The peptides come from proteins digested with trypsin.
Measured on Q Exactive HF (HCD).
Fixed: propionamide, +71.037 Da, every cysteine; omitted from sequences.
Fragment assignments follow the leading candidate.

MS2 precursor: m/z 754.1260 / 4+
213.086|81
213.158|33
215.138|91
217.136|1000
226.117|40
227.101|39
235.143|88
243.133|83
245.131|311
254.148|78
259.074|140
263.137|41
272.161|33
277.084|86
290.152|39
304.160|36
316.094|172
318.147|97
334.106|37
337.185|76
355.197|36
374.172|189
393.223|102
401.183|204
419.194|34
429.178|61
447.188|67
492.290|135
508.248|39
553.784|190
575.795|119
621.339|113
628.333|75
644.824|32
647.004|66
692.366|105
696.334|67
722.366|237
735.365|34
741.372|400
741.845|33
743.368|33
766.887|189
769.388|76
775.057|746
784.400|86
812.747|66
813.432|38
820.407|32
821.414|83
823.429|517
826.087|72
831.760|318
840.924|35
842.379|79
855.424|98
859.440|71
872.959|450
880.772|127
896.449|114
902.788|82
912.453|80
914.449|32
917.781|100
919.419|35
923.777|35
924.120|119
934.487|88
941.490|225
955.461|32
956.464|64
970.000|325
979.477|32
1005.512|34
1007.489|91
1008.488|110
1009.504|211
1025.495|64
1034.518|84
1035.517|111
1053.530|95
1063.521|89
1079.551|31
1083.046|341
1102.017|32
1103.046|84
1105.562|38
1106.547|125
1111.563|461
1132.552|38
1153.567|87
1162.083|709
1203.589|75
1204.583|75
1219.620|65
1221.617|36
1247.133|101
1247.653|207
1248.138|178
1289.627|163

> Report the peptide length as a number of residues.
Residues: 27.

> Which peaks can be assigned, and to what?
492.290	y4
621.339	y5 +E
692.366	y6 +A
821.414	y7 +E
934.487	y8 +L
1063.521	y9 +E
1289.627	y11 +PE
766.887	y13(2+) +SR
823.429	y14(2+) +L
872.959	y15(2+) +V
941.490	y16(2+) +H
970.000	y17(2+) +G
647.004	y17(3+)
1034.518	y18(2+) +E
1083.046	y19(2+) +P
722.366	y19(3+)
1111.563	y20(2+) +G
741.372	y20(3+)
1162.083	y21(2+) +T
775.057	y21(3+)
812.747	y22(3+) +I
1247.133	y23(2+) +G
831.760	y23(3+)
880.772	y24(3+) +M[Oxidation]
923.777	y25(3+) +E
245.131	b2 +ML
374.172	b3 +E
1103.046	y20-NH3(2+)
1153.567	y21-NH3(2+)
217.136	a2
213.158	internal-VL
215.138	internal-IT
227.101	internal-PE
243.133	internal-LE
254.148	internal-GIT-H2O
259.074	internal-EM[Oxidation]-H2O
272.161	internal-GIT
277.084	internal-EM[Oxidation]
316.094	internal-EM[Oxidation]G-H2O
318.147	internal-M[Oxidation]GI
334.106	internal-EM[Oxidation]G
419.194	internal-M[Oxidation]GIT
447.188	internal-LEM[Oxidation]G

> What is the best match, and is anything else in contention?
1) MLEM[Oxidation]GITGPEGHVLSRPEELEAEAVFR (very strong)

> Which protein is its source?
Dihydropyrimidinase-related protein 3 (DPYSL3, Q14195), residues 212 to 238.

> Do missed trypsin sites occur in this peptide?
No missed sites.

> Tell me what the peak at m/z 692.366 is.
m/z: 692.366 | Ion: y6 | Description: the last 6 residues (AEAVFR), charge 1+

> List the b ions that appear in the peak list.
b2 and b3.